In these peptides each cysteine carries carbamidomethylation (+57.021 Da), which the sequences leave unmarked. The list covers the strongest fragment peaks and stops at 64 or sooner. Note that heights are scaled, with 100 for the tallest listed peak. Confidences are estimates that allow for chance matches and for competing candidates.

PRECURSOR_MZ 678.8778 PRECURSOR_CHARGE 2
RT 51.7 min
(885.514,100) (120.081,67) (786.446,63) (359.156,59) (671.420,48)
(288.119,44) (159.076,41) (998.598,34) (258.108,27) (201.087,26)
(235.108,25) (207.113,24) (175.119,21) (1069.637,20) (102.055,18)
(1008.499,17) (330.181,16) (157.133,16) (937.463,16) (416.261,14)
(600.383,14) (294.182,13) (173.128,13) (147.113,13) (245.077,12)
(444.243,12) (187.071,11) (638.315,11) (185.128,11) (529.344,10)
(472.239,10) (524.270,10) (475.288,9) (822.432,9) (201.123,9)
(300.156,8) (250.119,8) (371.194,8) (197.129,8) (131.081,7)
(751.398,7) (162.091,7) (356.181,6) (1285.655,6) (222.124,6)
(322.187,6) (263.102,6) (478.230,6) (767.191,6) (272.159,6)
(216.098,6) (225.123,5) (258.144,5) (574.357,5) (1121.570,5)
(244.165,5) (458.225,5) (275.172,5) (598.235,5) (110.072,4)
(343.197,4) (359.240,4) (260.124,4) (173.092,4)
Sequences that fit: {"TGEAIVDAALGALR": "confident"}
PTMs: none
Calculated mass: 1355.7409 Da
Precursor mass error: +0.1 ppm
Intensity explained: 61%
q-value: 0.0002
Measured neutral mass: 1355.741 Da
Order not shown by the fragments: T1-G2, A12-L13
Labelled peaks: 175.119 -> y1 | 359.240 -> y3 | 416.261 -> y4 | 529.344 -> y5 | 600.383 -> y6 | 671.420 -> y7 | 786.446 -> y8 | 885.514 -> y9 | 998.598 -> y10 | 1069.637 -> y11 | 159.076 -> b2 | 288.119 -> b3 | 359.156 -> b4 | 472.239 -> b5 | 131.081 -> a2 | 260.124 -> a3 | 444.243 -> a5 | 157.133 -> int(AI-CO) | 173.092 -> int(EA-CO) | 185.128 -> int(AI) | 187.071 -> int(GE) | 201.087 -> int(EA) | 258.108 -> int(GEA) | 371.194 -> int(GEAI) | 102.055 -> immonium E

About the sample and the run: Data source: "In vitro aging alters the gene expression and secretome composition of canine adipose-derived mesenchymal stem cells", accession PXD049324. Origin (species): Canis lupus familiaris. Sample details: strain: adipose-derived mesenchymal stem cells; material: secretome (conditioned culture medium); health: healthy donor; medium: serum-free DMEM low glucose, 48 h; extract: TCA/deoxycholate protein precipitation, trypsin digest. Proteolysis was carried out with trypsin. The mass spectrometer used for acquisition was Q Exactive Plus.